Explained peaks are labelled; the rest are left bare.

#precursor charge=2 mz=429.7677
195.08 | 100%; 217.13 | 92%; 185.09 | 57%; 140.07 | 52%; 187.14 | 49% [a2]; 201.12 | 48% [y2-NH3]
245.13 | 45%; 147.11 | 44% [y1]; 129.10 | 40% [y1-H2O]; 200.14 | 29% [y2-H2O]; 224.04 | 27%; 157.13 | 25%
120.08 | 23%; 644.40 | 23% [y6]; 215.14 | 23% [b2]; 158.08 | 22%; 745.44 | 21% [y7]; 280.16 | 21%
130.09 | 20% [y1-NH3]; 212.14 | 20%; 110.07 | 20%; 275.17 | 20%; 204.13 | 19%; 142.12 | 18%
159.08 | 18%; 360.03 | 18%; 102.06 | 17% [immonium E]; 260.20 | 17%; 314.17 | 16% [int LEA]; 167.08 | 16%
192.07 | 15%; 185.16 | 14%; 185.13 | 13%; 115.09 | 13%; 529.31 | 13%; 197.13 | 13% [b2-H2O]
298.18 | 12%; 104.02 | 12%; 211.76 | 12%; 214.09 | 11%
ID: LTLEAIAK
Match probability: 0.65
Close rivals: LAELTALK - 0.10
Measured neutral mass: 857.521 Da

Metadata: Sample organism: Bacillus subtilis subsp. subtilis str. 168. The sample: strain: 168. enzyme=trypsin. Spectra were acquired on Q Exactive.